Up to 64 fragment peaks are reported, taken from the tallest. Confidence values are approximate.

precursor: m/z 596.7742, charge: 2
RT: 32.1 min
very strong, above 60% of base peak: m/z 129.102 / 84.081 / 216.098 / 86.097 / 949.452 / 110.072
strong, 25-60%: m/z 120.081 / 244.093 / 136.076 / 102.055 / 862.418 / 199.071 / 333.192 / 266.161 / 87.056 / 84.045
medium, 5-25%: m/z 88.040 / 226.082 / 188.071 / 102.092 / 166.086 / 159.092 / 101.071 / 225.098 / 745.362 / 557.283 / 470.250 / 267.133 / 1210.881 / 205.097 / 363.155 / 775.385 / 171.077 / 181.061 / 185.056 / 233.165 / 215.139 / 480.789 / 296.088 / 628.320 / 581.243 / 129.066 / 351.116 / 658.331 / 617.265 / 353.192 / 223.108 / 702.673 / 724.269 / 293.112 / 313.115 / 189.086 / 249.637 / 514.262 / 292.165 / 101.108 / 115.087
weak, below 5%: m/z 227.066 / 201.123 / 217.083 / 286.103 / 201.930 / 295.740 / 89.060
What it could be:
  NESSFASHKW (prob. 99%)
Mass error: +2.5 ppm
Backbone bonds with an ion: 8 of 9
Protein's organism: Homo sapiens
Precursor neutral mass: 1191.534 Da
Residues the ladder does not order: N1-E2
Ion assignments: 84.045 E-H2O immonium, 84.081 K-NH3 immonium, 87.056 a(1), 101.108 K immonium, 102.055 E immonium, 110.072 H immonium, 120.081 F immonium, 159.092 W immonium, 205.097 y(1), 216.098 a(2), 226.082 b(2)-H2O, 227.066 b(2)-NH3, 244.093 b(2), 313.115 b(3)-H2O, 333.192 y(2), 353.192 int. SHK, 470.250 y(3), 557.283 y(4), 628.320 y(5), 775.385 y(6), 862.418 y(7), 949.452 y(8)

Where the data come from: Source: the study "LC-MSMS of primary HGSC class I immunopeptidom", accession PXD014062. Derived from Homo sapiens. The sample: material: ovarian tumor tissue; clinical group: high-grade serous ovarian carcinoma; extract: MHC class I immunoprecipitated peptides (W6/32). The peptides under study were measured in the absence of a protease digestion step. Tandem mass spectra were obtained on Q Exactive HF.